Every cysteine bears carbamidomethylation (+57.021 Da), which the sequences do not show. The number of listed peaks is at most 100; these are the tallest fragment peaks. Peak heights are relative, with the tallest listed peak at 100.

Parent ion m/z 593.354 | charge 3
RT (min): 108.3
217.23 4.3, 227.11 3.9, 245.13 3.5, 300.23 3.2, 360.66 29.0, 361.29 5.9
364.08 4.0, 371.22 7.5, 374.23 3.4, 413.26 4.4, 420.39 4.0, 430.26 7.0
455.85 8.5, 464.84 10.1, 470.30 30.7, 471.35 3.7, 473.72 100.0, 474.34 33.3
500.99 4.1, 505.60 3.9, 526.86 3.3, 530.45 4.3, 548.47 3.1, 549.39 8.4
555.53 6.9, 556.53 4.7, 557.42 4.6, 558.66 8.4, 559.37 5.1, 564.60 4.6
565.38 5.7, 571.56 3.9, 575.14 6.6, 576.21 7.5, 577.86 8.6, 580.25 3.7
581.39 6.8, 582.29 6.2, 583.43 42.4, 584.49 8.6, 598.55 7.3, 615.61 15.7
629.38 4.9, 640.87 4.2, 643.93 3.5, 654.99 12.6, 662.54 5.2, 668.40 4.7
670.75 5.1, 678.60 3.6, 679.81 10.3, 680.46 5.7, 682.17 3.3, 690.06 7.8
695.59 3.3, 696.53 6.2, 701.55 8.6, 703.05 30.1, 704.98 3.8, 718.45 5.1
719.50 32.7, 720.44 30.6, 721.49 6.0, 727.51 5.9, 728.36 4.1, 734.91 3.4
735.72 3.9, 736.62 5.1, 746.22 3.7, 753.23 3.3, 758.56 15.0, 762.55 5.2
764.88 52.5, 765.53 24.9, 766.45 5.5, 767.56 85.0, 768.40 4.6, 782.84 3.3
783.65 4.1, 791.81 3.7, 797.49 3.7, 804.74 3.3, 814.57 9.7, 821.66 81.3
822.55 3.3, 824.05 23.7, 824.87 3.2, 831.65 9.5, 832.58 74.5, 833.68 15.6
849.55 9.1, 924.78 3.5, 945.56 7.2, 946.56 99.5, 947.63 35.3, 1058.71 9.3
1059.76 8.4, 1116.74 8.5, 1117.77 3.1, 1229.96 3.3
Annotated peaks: 360.66 b7^2+ or y5^2+, 371.22 y2, 420.39 b4, 470.30 y3, 471.35 y3 13C, 473.72 y7^2+, 549.39 b5, 558.66 y9^2+, 565.38 y4-H2O, 583.43 y4, 584.49 y4 13C, 615.61 y10^2+, 654.99 b12^2+, 662.54 b6, 679.81 y11^2+, 701.55 b7-H2O, 719.50 b7, 720.44 y5, 721.49 y5 13C, 736.62 y12^2+, 764.88 y13^2+, 797.49 b14^2+, 814.57 b8-H2O, 821.66 y14^2+, 832.58 b8, 833.68 b8 13C, 849.55 y6, 946.56 y7, 947.63 y7 13C, 1058.71 b10, 1116.74 y9, 1117.77 y9 13C
Candidates:
#1 K(+8.01)LGIELGIPEHLVWR(+10.01)	very high, 99%
Molecular formula: C71[13C]12H134N16[15N]6O20
Calculated monoisotopic mass: 1777.0369 Da
Intensity explained: 60%
Bond coverage: 14 of 14
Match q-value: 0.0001
Source protein: GMP synthase [glutamine-hydrolyzing] (guaA, A6QE71)
Residues: 374-388
Precursor neutral mass: 1777.040 Da

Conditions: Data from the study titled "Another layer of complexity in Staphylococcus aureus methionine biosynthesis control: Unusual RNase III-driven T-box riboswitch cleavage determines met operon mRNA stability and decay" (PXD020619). Taxonomy: Staphylococcus aureus subsp. aureus str. Newman. The protein sample was treated with trypsin for digestion. Fragmentation used: CID. Fragment masses are of low resolution, good to about 0.5 m/z.